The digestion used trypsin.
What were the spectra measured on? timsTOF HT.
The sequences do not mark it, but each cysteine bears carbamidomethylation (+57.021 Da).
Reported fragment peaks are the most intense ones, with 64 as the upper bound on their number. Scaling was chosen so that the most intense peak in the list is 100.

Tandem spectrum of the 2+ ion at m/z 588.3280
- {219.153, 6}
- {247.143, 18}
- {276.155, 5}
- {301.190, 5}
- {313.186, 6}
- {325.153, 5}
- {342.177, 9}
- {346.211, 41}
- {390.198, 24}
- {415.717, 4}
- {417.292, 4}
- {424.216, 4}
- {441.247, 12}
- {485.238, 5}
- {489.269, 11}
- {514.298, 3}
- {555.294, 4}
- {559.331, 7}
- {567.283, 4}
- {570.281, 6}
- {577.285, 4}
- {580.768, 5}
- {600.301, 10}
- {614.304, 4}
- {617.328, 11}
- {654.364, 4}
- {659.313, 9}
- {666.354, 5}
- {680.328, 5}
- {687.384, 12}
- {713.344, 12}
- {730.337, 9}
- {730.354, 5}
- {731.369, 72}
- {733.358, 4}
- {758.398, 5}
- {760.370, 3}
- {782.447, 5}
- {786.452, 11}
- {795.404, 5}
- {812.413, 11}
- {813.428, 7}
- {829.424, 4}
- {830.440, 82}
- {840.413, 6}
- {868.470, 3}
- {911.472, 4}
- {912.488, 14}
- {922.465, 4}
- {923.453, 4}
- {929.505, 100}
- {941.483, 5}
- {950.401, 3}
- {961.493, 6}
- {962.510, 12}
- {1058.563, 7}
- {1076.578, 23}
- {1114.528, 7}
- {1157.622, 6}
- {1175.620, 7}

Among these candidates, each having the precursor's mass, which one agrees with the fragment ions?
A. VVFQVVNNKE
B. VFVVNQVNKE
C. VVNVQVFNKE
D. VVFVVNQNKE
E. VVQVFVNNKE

Best fit: B

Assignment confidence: almost certain
Fragment annotation: 276.155 y2; 390.198 y3; 489.269 y4; 617.328 y5; 731.369 y6; 830.440 y7; 415.717 y7 2+; 929.505 y8; 1076.578 y9; 247.143 b2; 346.211 b3; 559.331 b5; 687.384 b6; 786.452 b7; 600.301 y5-NH3; 812.413 y7-H2O; 912.488 y8-NH3; 1058.563 y9-H2O; 219.153 a2; 313.186 VVN internal; 342.177 VNQ internal; 441.247 VVNQ internal